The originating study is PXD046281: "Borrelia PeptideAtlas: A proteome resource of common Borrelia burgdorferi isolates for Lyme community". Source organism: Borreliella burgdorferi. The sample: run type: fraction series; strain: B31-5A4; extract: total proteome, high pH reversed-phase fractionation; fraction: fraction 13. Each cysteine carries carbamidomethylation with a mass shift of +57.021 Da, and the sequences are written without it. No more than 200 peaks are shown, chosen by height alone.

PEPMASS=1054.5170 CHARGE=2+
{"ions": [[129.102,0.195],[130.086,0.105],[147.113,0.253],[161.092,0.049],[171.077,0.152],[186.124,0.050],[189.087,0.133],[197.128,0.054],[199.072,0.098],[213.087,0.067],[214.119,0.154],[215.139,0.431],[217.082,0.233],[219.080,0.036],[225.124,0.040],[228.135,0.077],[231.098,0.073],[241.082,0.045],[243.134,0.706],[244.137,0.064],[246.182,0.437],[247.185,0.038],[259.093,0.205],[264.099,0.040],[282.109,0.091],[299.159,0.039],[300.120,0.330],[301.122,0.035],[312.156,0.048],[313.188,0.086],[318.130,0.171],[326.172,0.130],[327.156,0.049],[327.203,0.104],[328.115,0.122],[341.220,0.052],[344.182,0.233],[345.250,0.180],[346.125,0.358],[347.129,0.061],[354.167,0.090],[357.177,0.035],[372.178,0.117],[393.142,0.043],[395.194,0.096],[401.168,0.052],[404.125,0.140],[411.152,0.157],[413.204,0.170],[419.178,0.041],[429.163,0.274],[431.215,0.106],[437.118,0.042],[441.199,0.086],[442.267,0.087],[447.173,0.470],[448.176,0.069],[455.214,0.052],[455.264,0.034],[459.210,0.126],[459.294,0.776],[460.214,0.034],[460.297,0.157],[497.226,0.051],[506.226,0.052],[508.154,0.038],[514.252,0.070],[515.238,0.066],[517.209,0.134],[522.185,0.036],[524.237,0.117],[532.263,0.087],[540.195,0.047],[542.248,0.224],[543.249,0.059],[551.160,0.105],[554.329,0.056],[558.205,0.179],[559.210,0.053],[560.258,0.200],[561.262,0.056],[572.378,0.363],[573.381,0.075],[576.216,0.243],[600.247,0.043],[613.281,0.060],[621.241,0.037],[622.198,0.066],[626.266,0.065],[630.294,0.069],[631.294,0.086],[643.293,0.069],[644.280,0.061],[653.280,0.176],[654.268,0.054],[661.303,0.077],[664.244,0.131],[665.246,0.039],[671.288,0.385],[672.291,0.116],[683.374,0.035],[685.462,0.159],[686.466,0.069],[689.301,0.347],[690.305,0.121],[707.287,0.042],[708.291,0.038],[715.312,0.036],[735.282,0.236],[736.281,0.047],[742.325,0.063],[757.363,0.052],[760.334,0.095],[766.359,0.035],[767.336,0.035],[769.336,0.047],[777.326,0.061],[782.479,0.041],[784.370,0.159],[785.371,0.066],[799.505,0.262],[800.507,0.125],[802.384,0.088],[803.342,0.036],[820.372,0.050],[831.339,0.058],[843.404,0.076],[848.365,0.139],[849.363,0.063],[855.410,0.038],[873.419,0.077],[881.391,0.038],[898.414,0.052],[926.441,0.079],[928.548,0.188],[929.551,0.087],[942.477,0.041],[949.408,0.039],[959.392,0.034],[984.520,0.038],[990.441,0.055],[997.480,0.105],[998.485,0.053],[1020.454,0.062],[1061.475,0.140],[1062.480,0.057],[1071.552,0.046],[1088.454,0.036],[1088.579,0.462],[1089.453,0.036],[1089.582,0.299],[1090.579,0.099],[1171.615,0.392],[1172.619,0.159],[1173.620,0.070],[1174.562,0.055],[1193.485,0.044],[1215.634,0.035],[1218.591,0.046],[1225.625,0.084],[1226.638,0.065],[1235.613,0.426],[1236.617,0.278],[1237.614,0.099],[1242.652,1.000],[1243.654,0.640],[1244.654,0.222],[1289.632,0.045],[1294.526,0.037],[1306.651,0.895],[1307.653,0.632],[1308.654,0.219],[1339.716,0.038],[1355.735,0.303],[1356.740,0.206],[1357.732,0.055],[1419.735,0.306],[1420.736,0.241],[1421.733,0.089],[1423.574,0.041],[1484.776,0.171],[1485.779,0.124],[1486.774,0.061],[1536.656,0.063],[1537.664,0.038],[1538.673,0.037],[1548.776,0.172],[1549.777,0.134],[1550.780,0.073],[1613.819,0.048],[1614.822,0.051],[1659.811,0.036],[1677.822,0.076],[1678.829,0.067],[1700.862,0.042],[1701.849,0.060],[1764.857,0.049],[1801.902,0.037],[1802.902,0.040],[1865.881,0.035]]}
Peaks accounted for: 147.11 y1 +K; 246.18 y2 +V; 345.25 y3 +V; 459.29 y4 +N; 572.38 y5 +I; 685.46 y6 +L; 799.51 y7 +N; 928.55 y8 +E; 1088.58 y9 +C; 1235.61 y10 +M[+15.9949]; 1306.65 y11 +A; 1419.74 y12 +I; 1548.78 y13 +E; 1677.82 y14 +E; 1764.86 y15 +S; 243.13 b2 +IE; 344.18 b3 +T; 431.22 b4 +S; 560.26 b5 +E; 689.30 b6 +E; 802.38 b7 +I; 873.42 b8 +A; 1020.45 b9 +M[+15.9949]; 1423.57 b12 +CEN; 1536.66 b13 +L; 129.10 y1-H2O; 130.09 y1-NH3; 442.27 y4-NH3; 782.48 y7-NH3; 1071.55 y9-NH3; 1171.62 y10-CH4SO; 1218.59 y10-NH3; 1242.65 y11-CH4SO; 1289.63 y11-NH3; 1355.74 y12-CH4SO; 1484.78 y13-CH4SO; 1613.82 y14-CH4SO; 1659.81 y14-H2O; 1700.86 y15-CH4SO; 1801.90 y16-CH4SO; 225.12 b2-H2O; 326.17 b3-H2O; 413.20 b4-H2O; 542.25 b5-H2O; 671.29 b6-H2O; 784.37 b7-H2O; 855.41 b8-H2O; 215.14 a2; 532.26 a5; 661.30 a6; 161.09 int. TS-CO; 171.08 int. TS-H2O; 186.12 int. NV-CO; 189.09 int. TS; 199.07 int. SE-H2O; 213.09 int. ET-H2O; 214.12 int. NV; 217.08 int. SE; 219.08 int. AM[+15.9949]; 228.14 int. NL; 231.10 int. ET; 241.08 int. EE-H2O; 259.09 int. EE; 300.12 int. ETS-H2O; 313.19 int. NVV; 318.13 int. ETS; 327.20 int. INV; 328.12 int. SEE-H2O; 341.22 int. NLI; 346.13 int. SEE; 354.17 int. EEI-H2O; 357.18 int. ENL; 372.18 int. EEI; 404.13 int. CEN; 437.12 int. M[+15.9949]CE; 447.17 int. ETSE; 455.26 int. NLIN; 459.21 int. SEEI; 508.15 int. AM[+15.9949]CE; 517.21 int. CENL; 551.16 int. M[+15.9949]CEN; 244.14 b2 iso1; 247.19 y2 iso1; 301.12 int. ETS-H2O iso1; 347.13 int. SEE iso1; 448.18 int. ETSE iso1; 460.21 int. SEEI iso1; 460.30 y4 iso1; 543.25 b5-H2O iso1; 561.26 b5 iso1; 573.38 y5 iso1; 672.29 b6-H2O iso1; 686.47 y6 iso1; 690.31 b6 iso1; 785.37 b7-H2O iso1; 800.51 y7 iso1; 929.55 y8 iso1; 1089.58 y9 iso1; 1090.58 y9 iso2; 1172.62 y10-CH4SO iso1; 1173.62 y10-CH4SO iso2; 1236.62 y10 iso1; 1237.61 y10 iso2; 1243.65 y11-CH4SO iso1; 1244.65 y11-CH4SO iso2; 1307.65 y11 iso1; 1308.65 y11 iso2; 1356.74 y12-CH4SO iso1; 1357.73 y12-CH4SO iso2; 1420.74 y12 iso1; 1421.73 y12 iso2; 1485.78 y13-CH4SO iso1; 1486.77 y13-CH4SO iso2; 1537.66 b13 iso1; 1538.67 b13 iso2; 1549.78 y13 iso1; 1550.78 y13 iso2; 1614.82 y14-CH4SO iso1; 1678.83 y14 iso1; 1701.85 y15-CH4SO iso1; 1802.90 y16-CH4SO iso1
Peptide call: IETSEEIAM[+15.9949]CENLINVVK (near certain, 99%)
Error: +0.8 ppm
Backbone bonds with an ion: 16 of 17
Precursor neutral mass: 2107.019 Da
Order taken from the database: I1-E2